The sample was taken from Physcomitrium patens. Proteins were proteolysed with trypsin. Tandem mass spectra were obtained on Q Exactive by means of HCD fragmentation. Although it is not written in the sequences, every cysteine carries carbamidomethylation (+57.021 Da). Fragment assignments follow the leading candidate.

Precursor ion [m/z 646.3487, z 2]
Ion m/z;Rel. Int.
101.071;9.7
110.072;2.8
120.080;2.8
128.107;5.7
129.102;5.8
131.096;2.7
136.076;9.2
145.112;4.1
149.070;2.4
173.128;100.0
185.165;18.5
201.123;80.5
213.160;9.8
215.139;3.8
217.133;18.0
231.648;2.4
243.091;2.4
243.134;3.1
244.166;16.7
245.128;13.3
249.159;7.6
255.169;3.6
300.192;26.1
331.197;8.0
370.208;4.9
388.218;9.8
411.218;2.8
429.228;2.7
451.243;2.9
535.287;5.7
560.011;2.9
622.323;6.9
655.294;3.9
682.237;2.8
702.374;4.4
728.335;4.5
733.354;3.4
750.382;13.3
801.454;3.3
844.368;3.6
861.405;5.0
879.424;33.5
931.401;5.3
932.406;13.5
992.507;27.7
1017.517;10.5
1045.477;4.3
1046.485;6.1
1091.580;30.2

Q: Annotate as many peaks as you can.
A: y2 +PK = 244.166, y3 +S = 331.197, y4 +G = 388.218, y5 +F = 535.287, y6 +S = 622.323, y7 +Q = 750.382, y8 +E = 879.424, y9 +I = 992.507, y10 +V = 1091.580, b2 +TV = 201.123, b3 +V = 300.192, y1-H2O = 129.102, y4-H2O = 370.208, y7-NH3 = 733.354, y8-H2O = 861.405, a2 = 173.128, int VI-CO = 185.165, int VI = 213.160, int IE-CO = 215.139, int IE = 243.134, imm(Q) = 101.071, imm(F) = 120.080

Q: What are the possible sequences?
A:
  TVVIEQSFGSPK (almost certain)

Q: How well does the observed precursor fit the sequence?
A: Calculation gives m/z 646.3483, hence an error of +0.7 ppm.

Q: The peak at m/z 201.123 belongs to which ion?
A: It is b2 at m/z 201.123: the first 2 residues (TV), charge 1+.

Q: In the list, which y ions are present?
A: y2, y3, y4, y5, y6, y7, y8, y9 and y10.

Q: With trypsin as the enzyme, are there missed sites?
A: Missed sites: 0.